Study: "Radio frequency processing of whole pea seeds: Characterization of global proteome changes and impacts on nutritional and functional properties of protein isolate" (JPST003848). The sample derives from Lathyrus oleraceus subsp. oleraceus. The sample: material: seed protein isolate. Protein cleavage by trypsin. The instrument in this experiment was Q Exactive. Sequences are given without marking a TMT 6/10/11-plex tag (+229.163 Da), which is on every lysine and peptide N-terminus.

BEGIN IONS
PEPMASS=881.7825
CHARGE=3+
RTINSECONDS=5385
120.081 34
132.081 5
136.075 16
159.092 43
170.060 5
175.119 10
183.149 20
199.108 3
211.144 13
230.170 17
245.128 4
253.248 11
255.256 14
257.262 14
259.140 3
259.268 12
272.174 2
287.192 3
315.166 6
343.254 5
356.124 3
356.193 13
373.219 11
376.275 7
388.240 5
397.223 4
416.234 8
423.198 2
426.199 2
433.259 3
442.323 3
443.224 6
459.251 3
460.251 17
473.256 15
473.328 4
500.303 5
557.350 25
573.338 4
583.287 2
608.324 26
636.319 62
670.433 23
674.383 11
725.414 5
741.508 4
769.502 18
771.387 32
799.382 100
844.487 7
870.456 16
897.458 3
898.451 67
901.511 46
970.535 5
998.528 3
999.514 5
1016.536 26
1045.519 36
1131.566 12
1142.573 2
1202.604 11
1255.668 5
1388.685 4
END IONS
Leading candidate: GEGYYVFPLWADN[Deamidated]GGITLSPTR
Chance of being right: 0.99
Modifications: deamidation on N13 | Molecular formula: C120[13C]4H180N27[15N]O36 | Mass error: +1.4 ppm | Explained intensity: 79% | Protein's organism: Pisum sativum | Observed mass: 2642.326 Da
Marked peaks:
mz,ion
799.382,b5
898.451,b6
636.319,b4
901.511,y9
159.092,imm(W)
1045.519,b7
120.081,imm(F)
771.387,a5
1016.536,y10
608.324,a4
183.149,internal-PL-28
460.251,y4
230.170,intact tag
136.075,imm(Y)
870.456,a6
473.256,b3
211.144,internal-PL
356.193,y3-17
1131.566,y11
1202.604,y12
373.219,y3
674.383,y6
175.119,y1
416.234,b2
844.487,y8
443.224,y4-17
999.514,y10-17
388.240,a2
573.338,y5
1388.685,y13
397.223,internal-PLW
245.128,internal-FP
259.140,y2-17
287.192,b1
199.108,internal-PT
998.528,y10-18
1142.573,b8
583.287,internal-PLWAD